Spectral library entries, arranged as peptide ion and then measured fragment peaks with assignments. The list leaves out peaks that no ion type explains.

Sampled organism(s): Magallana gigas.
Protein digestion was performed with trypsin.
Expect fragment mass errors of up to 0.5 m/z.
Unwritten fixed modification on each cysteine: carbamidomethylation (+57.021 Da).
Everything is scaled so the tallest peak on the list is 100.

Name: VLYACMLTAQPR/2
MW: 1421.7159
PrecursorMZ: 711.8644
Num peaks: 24
272.27 10 y2
400.33 12 y3
471.37 9 y4
572.36 16 y5
573.36 3 y5 iso1
605.91 13 y10++
685.47 11 y6
702.66 100 precursor-H2O++
738.43 4 b6
816.49 5 y7
833.51 3 b7-H2O
851.50 13 b7
852.60 3 b7 iso1
934.48 3 b8-H2O
952.50 4 b8
976.49 9 y8
977.51 3 y8 iso1
1005.51 10 b9-H2O
1023.53 14 b9
1024.59 4 b9 iso1
1047.49 5 y9
1151.57 17 b10
1152.57 6 b10 iso1
1210.67 4 y10
How sure: confident

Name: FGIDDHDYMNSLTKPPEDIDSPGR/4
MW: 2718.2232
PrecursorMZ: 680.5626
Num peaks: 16
329.37 6 y3
416.30 11 y4
531.21 34 y5
532.24 5 y5 iso1
541.96 10 y10++
548.37 5 b5
656.56 100 y12++
705.22 8 b12++
712.99 34 y13++
756.33 25 y14++
801.64 11 y21+++
813.72 21 y15++
981.20 9 b17++
1038.64 30 b18++
1094.58 10 b9
1095.55 6 b9 iso1
How sure: confident

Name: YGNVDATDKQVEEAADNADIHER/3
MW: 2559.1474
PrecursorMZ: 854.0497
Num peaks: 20
441.25 32 y3
554.28 50 y4
669.32 46 y5
670.38 24 y5 iso1
723.37 23 y6-NH3
725.46 38 b13++
740.35 33 y6
751.86 21 b14-H2O++
819.34 21 b8-NH3
946.55 32 b18++
969.41 58 y8
1004.01 27 b19++
1006.60 49 y18++
1040.44 60 y9
1041.46 33 y9 iso1
1064.16 100 y19++
1111.40 29 y10
1113.69 28 y20++
1129.13 37 b21++
1193.72 35 b22++
How sure: probable

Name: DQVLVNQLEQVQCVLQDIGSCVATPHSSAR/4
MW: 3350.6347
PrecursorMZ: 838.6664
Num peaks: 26
279.32 26 y5++
343.30 14 b3
378.38 44 y7++
456.35 16 b4
555.28 48 b5
615.49 79 y12++
653.47 18 y18+++
654.36 34 y6
672.00 33 y13++
755.42 17 y7
793.57 95 y15++
797.41 15 b7
826.30 23 y8
850.11 32 y16++
884.09 19 b15++
899.62 58 y17++
910.59 15 b8
966.42 44 y26+++
979.67 100 y18++
1037.16 59 y28+++
1039.50 17 b9
1043.73 82 y19++
1093.18 15 y20++
1157.25 17 y21++
1266.59 22 b11
1299.38 77 b23++
How sure: confident